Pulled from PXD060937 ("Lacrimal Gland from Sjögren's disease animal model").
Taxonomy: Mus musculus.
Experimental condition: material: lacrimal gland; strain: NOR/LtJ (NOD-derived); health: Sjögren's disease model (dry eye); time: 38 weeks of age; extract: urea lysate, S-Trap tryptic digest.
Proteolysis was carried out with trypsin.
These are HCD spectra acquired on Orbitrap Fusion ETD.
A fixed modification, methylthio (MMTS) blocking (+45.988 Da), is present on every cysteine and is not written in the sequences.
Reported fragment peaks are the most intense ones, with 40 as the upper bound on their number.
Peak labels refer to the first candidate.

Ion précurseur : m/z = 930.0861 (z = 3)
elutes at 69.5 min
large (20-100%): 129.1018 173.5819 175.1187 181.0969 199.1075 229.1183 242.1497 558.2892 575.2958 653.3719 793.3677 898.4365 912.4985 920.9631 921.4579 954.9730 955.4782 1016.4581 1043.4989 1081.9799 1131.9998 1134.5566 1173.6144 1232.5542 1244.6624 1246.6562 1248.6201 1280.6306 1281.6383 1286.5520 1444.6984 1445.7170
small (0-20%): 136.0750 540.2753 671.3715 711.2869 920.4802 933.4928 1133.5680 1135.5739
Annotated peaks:
- 1286.55: y12
- 1132.00: y20++
- 129.10: y1-H2O
- 898.44: b16-H2O++
- 229.12: b2
- 711.29: y7
- 136.08: Imm-Y
Rank 1: IDPTVTMMQVEEKPDVTYSDVGGCK
Assignment confidence: toss-up
Precursor neutral mass: 2787.236 Da